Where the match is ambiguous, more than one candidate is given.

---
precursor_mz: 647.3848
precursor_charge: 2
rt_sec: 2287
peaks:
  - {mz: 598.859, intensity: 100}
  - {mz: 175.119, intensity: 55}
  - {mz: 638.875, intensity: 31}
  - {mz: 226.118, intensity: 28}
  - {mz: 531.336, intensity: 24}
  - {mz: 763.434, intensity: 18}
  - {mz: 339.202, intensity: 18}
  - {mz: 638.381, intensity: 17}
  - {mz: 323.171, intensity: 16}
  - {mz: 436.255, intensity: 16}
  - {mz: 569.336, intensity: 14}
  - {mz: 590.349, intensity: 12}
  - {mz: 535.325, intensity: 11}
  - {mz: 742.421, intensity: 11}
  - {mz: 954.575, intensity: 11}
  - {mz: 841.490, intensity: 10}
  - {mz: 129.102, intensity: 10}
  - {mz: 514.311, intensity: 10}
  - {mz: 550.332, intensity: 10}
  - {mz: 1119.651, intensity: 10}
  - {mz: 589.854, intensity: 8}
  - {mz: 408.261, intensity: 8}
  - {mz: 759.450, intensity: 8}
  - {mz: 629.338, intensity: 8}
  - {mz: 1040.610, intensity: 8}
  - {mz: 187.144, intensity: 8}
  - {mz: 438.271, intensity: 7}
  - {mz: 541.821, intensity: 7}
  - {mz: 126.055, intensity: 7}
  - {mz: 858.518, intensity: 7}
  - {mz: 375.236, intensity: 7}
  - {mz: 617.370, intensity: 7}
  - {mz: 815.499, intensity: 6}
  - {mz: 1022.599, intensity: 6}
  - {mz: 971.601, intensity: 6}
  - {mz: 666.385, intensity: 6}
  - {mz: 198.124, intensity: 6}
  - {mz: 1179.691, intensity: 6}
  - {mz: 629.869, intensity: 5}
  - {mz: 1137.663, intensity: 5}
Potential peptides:
  PPQLVLDLSRR: very strong, 99%
Mods: none | Precursor mass error: -1.1 ppm | Backbone bonds with an ion: 7 of 10 | Neutral mass: 1292.755 Da | Residues whose order the peaks leave open: L6-D7, L8-R10
Ion assignments: 175.119 y1, 198.124 int(PQ-CO), 226.118 int(PQ), 323.171 b3, 339.202 int(PQL), 408.261 a4, 436.255 b4, 438.271 int(PQLV), 514.311 y4-NH3, 531.336 y4, 535.325 b5, 541.821 y9-NH3++, 550.332 y9++, 589.854 y10-H2O++, 590.349 y10-NH3++, 598.859 y10++, 629.338 y5-NH3, 638.381 precursor-H2O++, 638.875 precursor-NH3++, 666.385 int(PQLVLD), 742.421 y6-NH3, 759.450 y6, 763.434 b7, 841.490 y7-NH3, 858.518 y7, 954.575 y8-NH3, 971.601 y8, 1119.651 b10, 1179.691 y10-NH3

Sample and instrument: Experimental condition: run type: standard. Precursor fragmentation: HCD. Material: synthetic peptides.